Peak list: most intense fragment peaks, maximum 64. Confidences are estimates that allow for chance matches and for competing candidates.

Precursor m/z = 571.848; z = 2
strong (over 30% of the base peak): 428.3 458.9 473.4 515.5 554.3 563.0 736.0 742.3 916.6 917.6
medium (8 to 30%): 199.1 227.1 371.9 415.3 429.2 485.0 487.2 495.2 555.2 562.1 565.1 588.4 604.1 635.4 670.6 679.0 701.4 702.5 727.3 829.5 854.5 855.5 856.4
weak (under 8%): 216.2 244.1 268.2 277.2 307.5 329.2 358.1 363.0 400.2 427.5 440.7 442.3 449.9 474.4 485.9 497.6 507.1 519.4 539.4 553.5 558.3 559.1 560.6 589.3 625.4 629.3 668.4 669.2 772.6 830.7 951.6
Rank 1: LLSGALDGLKR 99%
Elemental formula: C50H91N15O15
Backbone bonds with an ion: 9 of 10
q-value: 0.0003
Protein: 6,7-dimethyl-8-ribityllumazine synthase (ribH, A0A7V9Z3C2)
Protein positions: 30-40
Organism: Thermaerobacillus caldiproteolyticus
Observed mass: 1141.681 Da
Matched peaks: {"199.1": "a2", "227.1": "b2", "415.3": "y8 2+", "442.3": "b5", "458.9": "y9 2+", "473.4": "y4", "474.4": "y4 M+1", "485.0": "b10 2+", "515.5": "y10 2+", "563.0": "precursor-H2O 2+", "588.4": "y5", "589.3": "y5 M+1", "701.4": "y6", "702.5": "y6 M+1", "727.3": "b8", "772.6": "y7", "829.5": "y8", "830.7": "y8 M+1", "916.6": "y9", "917.6": "y9 M+1", "951.6": "b10-NH3"}

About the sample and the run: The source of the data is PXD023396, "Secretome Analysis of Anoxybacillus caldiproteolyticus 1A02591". The analysed material came from Thermaerobacillus caldiproteolyticus. Culture supernatant after 12 h at 55°C in casein medium; proteins precipitated with TCA/acetone, denatured in guanidine-HCl, reduced, alkylated, trypsin digested, ZipTip C18 desalted; LC-MS/MS on LTQ Orbitrap Elite. Sample conditions: strain: 1A02591; material: culture supernatant (secretome); medium: casein medium (0.3% casein, 0.2% yeast extract, artificial seawater, pH 7.5); time: 12 h growth at 55°C; extract: TCA/acetone precipitated proteins, trypsin digest; genome: JAEILW000000000. Protein cleavage by trypsin. The mass spectrometer used was LTQ Orbitrap Elite, with CID as the fragmentation method. Fragment tolerance: 0.5 m/z.